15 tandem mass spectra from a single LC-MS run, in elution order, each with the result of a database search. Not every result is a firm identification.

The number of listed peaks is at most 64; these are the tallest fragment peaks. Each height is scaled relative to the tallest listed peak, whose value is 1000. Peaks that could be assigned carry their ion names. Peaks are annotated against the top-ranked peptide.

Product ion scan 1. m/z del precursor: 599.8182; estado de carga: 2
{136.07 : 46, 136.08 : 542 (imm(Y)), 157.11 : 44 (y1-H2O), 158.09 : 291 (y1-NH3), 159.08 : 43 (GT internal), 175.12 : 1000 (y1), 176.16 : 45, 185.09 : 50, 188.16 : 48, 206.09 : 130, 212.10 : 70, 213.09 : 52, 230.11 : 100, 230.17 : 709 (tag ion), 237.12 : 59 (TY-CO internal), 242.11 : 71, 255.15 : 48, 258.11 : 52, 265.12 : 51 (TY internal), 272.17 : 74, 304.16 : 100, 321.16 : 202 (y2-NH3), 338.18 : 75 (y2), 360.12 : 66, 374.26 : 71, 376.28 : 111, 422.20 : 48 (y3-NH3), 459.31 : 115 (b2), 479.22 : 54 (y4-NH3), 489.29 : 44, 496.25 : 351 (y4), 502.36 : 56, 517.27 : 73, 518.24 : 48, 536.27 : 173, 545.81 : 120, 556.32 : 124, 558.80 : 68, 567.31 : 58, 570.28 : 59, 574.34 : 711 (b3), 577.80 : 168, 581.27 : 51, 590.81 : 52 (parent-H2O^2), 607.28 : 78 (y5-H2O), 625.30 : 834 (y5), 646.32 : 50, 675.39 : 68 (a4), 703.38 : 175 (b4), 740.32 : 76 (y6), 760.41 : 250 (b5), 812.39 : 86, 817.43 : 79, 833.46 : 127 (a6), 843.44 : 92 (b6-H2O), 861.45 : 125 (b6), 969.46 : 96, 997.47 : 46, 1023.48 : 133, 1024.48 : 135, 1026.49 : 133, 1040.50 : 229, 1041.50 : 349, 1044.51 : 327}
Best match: [TMT6plex]-KTDEGTYR (70%); alternatively K[TMT6plex]TDEGTYR (10%)

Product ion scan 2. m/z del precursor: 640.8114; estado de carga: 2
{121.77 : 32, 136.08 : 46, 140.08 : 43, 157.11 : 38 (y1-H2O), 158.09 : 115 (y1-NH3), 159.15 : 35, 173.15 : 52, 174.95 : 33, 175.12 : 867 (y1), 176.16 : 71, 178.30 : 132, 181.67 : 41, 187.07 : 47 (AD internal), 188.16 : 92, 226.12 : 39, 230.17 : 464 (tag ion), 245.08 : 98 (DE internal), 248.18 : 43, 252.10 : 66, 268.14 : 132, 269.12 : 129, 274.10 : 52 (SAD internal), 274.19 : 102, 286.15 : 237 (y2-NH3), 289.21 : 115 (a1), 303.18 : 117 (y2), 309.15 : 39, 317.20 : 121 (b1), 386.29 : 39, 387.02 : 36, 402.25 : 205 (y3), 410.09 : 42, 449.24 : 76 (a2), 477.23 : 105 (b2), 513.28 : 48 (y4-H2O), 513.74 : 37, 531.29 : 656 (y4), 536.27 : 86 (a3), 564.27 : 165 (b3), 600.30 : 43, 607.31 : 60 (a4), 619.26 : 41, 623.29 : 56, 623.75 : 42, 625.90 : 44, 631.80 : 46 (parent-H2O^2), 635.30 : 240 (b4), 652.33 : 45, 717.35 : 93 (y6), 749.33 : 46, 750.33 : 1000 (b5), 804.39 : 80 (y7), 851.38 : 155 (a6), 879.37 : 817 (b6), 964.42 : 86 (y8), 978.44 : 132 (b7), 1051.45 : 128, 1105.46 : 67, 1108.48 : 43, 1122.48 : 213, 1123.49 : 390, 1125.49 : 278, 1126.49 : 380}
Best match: [TMT6plex]-SC[Carbamidomethyl]SADEVQR (99%)

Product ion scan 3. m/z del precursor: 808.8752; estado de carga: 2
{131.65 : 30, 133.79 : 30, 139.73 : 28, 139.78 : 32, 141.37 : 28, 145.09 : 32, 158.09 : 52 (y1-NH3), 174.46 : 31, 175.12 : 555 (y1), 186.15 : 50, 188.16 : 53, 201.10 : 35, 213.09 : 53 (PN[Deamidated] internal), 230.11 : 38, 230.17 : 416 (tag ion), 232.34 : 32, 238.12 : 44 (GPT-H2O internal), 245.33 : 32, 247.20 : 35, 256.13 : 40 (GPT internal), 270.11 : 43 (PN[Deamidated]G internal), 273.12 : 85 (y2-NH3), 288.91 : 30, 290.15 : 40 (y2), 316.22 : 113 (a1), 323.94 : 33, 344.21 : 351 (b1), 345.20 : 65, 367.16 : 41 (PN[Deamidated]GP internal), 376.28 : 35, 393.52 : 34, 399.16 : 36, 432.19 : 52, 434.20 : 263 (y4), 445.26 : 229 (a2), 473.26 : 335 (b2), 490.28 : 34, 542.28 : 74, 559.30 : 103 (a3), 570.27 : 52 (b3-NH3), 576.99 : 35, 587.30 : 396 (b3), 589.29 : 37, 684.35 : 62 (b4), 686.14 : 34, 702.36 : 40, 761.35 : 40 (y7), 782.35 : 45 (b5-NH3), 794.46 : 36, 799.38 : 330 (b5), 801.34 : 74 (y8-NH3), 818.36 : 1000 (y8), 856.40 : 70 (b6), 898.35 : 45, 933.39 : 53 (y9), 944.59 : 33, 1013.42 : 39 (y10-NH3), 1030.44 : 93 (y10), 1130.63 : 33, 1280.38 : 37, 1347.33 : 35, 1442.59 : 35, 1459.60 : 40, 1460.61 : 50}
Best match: [TMT6plex]-NENPN[Deamidated]GPTEGSDR (99%)

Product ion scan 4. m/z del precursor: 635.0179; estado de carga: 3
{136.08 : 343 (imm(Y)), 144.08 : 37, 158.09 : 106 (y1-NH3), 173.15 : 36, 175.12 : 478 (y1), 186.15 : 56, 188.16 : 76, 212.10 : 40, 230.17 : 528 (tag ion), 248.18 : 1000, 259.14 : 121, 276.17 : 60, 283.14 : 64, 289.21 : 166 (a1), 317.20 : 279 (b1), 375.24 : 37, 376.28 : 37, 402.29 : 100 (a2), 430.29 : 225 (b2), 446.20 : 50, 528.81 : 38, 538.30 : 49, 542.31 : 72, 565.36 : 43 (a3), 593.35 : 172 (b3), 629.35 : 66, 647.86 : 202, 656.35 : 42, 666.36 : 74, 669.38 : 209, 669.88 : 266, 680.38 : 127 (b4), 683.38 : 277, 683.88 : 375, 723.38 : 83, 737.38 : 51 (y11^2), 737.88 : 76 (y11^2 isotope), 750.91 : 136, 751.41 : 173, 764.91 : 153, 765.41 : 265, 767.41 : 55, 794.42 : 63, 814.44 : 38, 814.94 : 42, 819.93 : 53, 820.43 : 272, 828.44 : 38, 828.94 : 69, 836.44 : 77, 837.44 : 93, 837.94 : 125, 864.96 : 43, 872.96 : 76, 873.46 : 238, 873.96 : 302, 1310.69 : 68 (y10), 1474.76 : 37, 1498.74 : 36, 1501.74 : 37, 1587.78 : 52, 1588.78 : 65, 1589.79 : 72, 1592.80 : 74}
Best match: [TMT6plex]-SLYSALFD[Carbamidomethyl]WIVFR (60%)

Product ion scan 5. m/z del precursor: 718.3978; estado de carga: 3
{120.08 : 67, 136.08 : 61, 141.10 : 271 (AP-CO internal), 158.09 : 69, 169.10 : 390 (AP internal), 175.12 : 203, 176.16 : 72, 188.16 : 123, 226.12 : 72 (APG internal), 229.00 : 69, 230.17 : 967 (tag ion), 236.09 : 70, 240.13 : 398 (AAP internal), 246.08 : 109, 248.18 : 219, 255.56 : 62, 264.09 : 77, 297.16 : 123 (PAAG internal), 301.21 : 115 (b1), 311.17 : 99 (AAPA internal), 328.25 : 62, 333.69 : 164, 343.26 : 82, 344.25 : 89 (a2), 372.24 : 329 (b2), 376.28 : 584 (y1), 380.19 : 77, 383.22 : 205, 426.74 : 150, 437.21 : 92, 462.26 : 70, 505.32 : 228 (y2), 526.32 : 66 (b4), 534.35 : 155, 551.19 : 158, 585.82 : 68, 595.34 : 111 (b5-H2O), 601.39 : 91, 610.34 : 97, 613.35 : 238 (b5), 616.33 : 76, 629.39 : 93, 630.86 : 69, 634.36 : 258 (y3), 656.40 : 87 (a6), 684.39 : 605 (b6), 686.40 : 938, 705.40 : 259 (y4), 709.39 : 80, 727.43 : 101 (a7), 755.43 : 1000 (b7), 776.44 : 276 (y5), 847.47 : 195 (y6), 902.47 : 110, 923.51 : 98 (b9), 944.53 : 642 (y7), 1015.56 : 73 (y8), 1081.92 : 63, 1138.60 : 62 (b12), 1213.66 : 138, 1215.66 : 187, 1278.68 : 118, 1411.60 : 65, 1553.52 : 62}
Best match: [TMT6plex]-AAPGSAAPAAGSAPAAAEEK[TMT6plex] (90%)

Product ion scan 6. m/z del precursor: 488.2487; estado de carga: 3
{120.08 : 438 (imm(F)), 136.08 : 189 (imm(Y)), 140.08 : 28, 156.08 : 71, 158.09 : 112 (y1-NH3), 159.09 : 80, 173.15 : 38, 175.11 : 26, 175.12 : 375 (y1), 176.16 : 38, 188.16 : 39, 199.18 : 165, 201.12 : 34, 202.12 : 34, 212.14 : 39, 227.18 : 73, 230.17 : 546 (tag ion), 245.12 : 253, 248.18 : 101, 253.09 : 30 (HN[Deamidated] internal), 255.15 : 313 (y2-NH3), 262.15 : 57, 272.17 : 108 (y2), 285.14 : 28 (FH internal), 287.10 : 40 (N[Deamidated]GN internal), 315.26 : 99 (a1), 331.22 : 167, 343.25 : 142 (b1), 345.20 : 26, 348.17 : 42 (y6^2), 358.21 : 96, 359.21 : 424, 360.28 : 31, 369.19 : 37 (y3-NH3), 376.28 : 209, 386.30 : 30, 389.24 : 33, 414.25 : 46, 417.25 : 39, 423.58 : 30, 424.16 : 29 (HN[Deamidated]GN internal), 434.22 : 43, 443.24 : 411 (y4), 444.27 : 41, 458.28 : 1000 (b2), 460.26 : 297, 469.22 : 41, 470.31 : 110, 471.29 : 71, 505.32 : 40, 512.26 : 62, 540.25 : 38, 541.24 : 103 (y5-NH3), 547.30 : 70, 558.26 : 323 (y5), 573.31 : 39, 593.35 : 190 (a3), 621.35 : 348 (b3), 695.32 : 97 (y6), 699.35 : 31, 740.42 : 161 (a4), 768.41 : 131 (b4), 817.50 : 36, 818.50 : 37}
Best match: [TMT6plex]-LDYFHN[Deamidated]GNPR (99%)

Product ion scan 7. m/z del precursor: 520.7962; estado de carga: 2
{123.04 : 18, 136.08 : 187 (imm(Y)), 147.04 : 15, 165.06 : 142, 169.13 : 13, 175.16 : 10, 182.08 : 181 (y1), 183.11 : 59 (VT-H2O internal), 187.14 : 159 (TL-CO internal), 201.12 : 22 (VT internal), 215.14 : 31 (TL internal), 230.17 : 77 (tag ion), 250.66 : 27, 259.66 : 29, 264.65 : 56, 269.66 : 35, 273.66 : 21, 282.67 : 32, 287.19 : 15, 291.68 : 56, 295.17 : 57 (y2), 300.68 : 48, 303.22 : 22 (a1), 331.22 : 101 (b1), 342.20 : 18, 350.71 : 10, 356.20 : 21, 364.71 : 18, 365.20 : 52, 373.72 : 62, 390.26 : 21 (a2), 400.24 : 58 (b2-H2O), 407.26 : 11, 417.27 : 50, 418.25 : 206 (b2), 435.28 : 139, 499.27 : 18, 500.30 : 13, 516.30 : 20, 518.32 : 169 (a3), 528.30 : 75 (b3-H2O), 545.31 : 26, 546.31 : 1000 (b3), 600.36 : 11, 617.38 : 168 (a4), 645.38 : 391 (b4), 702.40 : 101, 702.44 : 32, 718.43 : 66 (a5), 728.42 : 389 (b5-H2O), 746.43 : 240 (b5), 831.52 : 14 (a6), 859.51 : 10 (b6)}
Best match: [TMT6plex]-TSQVTLY (99%)

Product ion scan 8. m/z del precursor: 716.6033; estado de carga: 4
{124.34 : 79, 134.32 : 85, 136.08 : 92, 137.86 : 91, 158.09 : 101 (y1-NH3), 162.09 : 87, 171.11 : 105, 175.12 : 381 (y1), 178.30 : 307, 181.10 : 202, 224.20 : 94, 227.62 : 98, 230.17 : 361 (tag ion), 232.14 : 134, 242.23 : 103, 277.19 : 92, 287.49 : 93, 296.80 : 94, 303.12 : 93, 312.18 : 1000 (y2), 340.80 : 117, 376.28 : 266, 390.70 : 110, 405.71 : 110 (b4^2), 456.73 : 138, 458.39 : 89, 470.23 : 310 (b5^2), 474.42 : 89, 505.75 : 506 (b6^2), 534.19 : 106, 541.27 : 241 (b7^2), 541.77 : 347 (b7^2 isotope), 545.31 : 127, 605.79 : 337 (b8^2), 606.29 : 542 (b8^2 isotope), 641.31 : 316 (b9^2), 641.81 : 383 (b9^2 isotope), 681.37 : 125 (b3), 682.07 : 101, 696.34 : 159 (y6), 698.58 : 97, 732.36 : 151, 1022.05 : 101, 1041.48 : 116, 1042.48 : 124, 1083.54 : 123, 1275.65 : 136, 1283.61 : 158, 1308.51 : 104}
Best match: [TMT6plex]-WQHEEAAEAPTLVEGSAEATPDHR isolated at M+3 (90%)

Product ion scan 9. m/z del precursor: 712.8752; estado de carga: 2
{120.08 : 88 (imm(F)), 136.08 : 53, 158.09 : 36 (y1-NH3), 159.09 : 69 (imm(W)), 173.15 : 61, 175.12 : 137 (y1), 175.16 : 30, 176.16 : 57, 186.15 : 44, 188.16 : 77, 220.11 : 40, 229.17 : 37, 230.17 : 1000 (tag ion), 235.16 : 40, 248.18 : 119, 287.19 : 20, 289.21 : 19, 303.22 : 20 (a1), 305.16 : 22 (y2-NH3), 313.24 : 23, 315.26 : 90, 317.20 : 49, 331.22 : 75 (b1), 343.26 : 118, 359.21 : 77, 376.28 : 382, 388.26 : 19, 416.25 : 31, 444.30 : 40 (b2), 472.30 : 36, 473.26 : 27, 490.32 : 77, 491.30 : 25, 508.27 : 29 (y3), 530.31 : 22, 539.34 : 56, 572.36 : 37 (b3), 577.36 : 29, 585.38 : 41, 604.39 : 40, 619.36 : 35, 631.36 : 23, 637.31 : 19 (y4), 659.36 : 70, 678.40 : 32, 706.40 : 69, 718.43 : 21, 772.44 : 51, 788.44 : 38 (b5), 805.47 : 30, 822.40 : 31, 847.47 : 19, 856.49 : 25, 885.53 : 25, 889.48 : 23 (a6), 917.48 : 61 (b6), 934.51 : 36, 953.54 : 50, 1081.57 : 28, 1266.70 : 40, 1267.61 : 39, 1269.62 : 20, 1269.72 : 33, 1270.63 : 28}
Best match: [TMT6plex]-TLQSEEWFR (80%)

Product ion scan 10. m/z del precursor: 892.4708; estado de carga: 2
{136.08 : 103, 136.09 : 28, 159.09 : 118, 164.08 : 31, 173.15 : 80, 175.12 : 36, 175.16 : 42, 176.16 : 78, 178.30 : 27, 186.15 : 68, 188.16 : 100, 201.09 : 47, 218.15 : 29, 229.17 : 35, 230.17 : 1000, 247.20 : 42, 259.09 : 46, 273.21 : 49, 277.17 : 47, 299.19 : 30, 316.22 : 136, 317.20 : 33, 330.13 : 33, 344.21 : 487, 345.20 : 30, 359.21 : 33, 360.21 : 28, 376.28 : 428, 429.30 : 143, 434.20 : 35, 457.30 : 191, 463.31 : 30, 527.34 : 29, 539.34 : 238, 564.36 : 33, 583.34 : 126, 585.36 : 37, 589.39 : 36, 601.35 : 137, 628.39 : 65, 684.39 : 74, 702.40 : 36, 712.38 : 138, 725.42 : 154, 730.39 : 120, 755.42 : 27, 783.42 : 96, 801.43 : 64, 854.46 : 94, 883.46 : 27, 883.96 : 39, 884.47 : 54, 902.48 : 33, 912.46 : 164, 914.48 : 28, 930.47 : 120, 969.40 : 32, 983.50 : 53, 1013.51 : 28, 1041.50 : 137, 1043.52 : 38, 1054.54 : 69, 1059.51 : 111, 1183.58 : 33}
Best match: unassigned

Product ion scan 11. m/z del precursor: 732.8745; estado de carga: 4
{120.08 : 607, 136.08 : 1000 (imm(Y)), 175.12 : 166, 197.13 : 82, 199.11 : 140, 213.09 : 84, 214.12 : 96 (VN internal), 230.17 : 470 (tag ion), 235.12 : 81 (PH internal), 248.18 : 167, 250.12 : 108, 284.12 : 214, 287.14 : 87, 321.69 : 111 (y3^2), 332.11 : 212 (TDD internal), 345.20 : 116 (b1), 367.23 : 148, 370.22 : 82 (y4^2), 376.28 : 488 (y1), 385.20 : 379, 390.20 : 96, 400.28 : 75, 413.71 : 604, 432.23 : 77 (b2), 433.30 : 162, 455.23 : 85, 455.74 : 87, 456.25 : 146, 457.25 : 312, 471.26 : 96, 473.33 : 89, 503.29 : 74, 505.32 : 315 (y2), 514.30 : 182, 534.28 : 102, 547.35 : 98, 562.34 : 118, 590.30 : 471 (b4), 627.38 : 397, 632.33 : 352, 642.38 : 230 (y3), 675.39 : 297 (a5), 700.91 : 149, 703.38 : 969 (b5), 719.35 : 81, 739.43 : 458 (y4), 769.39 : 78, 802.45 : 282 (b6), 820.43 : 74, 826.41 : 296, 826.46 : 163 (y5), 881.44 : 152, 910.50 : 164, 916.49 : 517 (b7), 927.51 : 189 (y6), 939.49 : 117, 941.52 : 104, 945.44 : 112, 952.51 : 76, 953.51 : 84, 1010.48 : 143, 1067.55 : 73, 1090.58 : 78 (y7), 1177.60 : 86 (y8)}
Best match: [TMT6plex]-DSTGLVNYLTDDLNSYTSPHEK[TMT6plex] isolated at M+1 (98%)

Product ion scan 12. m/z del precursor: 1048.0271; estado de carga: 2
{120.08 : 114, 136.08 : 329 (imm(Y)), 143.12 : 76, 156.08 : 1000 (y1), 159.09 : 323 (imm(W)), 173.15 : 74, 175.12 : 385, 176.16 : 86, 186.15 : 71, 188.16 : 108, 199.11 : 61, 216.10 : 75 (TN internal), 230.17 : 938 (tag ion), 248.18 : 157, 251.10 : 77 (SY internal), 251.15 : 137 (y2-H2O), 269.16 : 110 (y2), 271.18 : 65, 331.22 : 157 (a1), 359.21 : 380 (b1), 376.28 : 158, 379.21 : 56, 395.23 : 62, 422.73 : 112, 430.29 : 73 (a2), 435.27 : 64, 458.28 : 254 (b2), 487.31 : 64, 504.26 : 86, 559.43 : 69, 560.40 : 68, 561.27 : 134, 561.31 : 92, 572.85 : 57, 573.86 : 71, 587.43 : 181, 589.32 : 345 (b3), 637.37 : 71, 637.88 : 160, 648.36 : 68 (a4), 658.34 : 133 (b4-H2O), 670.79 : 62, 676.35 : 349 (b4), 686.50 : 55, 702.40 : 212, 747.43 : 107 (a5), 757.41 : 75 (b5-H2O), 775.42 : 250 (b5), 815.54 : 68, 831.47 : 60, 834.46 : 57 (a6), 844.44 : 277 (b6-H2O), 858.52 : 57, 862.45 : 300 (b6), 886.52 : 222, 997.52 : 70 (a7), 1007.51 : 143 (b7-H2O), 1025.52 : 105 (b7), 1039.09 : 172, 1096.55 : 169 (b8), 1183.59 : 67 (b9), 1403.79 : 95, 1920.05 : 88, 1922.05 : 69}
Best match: [TMT6plex]-EVMSVSYASTNLEWLH (99%)

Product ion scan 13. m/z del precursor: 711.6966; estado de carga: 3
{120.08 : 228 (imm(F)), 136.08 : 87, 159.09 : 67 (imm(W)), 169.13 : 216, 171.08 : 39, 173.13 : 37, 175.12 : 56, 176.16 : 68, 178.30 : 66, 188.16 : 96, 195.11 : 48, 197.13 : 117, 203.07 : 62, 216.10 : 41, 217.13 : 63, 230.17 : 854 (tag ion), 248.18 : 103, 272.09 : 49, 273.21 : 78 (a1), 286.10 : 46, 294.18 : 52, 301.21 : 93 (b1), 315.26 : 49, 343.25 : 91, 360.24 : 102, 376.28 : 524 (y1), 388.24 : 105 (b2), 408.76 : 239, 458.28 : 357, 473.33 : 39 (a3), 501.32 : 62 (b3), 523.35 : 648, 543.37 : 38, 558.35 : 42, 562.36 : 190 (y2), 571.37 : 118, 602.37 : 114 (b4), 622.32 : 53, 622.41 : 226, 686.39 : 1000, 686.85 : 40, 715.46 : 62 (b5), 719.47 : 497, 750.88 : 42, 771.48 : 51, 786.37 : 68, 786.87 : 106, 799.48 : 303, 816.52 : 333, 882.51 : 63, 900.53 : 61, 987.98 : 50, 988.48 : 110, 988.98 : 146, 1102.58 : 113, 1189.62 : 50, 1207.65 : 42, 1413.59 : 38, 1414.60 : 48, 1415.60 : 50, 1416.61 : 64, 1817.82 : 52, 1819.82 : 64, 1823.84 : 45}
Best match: [TMT6plex]-ASLTLFC[Carbamidomethyl]PEEGDWK[TMT6plex] with a sodium ion in place of a proton (+21.982 Da); the site is not settled (90%)

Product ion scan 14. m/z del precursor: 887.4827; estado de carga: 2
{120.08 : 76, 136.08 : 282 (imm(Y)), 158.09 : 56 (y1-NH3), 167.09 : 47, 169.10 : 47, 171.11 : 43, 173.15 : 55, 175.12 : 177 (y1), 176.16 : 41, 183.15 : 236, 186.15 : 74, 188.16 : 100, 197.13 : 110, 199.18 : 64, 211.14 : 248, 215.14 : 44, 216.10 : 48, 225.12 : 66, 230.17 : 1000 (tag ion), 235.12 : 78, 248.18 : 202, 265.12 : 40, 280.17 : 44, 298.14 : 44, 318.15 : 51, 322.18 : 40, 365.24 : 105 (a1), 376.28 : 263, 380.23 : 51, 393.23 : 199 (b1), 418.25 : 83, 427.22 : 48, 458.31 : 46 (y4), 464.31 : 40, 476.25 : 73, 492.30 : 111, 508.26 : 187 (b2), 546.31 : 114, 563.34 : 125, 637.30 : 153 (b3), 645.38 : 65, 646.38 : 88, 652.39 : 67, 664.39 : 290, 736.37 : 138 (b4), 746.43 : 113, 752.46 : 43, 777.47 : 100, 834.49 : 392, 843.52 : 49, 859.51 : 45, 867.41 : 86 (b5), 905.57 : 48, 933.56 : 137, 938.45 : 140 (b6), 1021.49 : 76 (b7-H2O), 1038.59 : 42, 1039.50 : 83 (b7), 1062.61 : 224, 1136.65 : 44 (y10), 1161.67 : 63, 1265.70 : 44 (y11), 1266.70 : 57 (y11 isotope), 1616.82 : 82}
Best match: [TMT6plex]-YDEVMATYILLGR isolated at M+1 (99%)

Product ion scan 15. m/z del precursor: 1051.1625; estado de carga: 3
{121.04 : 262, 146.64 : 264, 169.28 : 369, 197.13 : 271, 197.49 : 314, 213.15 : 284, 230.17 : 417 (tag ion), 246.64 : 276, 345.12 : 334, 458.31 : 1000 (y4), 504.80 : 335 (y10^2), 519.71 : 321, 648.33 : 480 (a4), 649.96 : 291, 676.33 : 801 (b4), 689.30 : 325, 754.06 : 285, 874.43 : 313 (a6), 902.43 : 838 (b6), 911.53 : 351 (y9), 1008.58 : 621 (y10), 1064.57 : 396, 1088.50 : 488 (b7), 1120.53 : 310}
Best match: [TMT6plex]-TQGC[Carbamidomethyl]PEWC[Carbamidomethyl]EEC[Carbamidomethyl]SFELPPGALDGLLR isolated at M+1 (90%)

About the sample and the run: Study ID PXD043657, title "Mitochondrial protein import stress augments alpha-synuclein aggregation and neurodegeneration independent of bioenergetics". Sampled organism(s): Mus musculus. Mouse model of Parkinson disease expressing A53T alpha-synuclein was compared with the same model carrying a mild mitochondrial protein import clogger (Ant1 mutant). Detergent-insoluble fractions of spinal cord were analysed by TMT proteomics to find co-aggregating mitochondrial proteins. Recorded for this sample: material: spinal cord, Triton X-100 insoluble fraction; extract: 0.5% Triton X-100 insoluble fraction. The digesting enzyme was trypsin. The mass spectrometer used for acquisition was Orbitrap Fusion Lumos.